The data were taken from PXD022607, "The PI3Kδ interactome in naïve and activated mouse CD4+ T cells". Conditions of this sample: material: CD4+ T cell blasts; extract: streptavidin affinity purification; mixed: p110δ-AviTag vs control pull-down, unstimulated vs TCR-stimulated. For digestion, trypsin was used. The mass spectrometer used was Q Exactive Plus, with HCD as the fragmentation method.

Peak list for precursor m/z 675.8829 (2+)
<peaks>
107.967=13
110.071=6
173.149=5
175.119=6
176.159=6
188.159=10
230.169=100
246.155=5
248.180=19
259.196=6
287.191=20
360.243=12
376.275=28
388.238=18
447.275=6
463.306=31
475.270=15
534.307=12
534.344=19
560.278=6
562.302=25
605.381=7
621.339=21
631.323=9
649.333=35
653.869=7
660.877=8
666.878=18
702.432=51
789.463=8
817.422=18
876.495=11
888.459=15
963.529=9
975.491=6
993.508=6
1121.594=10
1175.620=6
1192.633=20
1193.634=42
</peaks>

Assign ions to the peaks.
376.275	y1 +K[TMT6plex]
463.306	y2 +S
534.344	y3 +A
605.381	y4 +A
702.432	y5 +P
789.463	y6 +S
876.495	y7 +S
963.529	y8 +S
287.191	b1 +[TMT6plex]-G
388.238	b2 +T
475.270	b3 +S
562.302	b4 +S
649.333	b5 +S
817.422	b7 +PA
888.459	b8 +A
975.491	b9 +S
631.323	b5-H2O
259.196	a1
360.243	a2
447.275	a3
534.307	a4
621.339	a5
666.878	precursor-H2O^2
230.169	cleaved tag

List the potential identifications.
[TMT6plex]-GTSSSPAASK[TMT6plex], probability 99%